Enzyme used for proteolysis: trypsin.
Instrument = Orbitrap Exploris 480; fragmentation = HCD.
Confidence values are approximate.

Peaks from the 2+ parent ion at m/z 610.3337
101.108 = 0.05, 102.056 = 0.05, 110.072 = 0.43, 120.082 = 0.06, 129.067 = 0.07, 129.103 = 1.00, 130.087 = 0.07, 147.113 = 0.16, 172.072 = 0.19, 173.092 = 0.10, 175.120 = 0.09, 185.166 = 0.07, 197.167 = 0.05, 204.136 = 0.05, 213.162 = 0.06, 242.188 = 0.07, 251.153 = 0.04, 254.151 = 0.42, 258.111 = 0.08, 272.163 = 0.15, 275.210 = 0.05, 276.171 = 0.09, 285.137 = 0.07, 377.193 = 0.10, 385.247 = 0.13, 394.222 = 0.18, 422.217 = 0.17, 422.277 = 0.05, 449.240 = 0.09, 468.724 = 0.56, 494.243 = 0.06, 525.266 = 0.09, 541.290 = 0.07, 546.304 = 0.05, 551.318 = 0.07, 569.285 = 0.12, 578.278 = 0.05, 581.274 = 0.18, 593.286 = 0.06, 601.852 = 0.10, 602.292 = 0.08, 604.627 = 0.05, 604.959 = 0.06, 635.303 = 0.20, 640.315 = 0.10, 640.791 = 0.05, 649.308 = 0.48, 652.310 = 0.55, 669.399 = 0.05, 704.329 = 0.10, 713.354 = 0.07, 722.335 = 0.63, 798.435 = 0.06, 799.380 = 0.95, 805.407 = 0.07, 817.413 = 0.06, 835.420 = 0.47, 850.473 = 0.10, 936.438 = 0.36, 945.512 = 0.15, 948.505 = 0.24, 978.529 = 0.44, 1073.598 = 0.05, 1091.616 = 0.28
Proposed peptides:
1. ATVLISGESGTGK (prob. 99%)
Modifications: none
Monoisotopic mass: 1218.6456 Da
Error: +6.0 ppm
Bonds covered: 9 of 12
From protein: Sigma-54-dependent Fis family transcriptional regulator (C3Y92_14255, A0A4V0YR25)
Fragment ions: 129.103 (y(1)-H2O), 722.335 (y(8)), 835.420 (y(9)), 254.151 (b(3)-H2O), 948.505 (y(10)), 635.303 (y(7)), 147.113 (y(1)), 272.163 (b(3)), 385.247 (b(4)), 704.329 (y(8)-H2O), 173.092 (b(2)), 449.240 (y(5)), 130.087 (y(1)-NH3), 817.413 (y(9)-H2O), 101.108 (immonium K), 578.278 (y(6)), 102.056 (immonium E), 204.136 (y(2))
Probably co-isolated: GNLHFASSTMR (2+, m/z 610.80): 172.072 (b(2)), 175.120 (y(1)), 422.217 (b(4)), 494.243 (y(4)), 569.285 (b(5)), 581.274 (y(5)), 652.310 (y(6)), 799.380 (y(7)), 936.438 (y(8))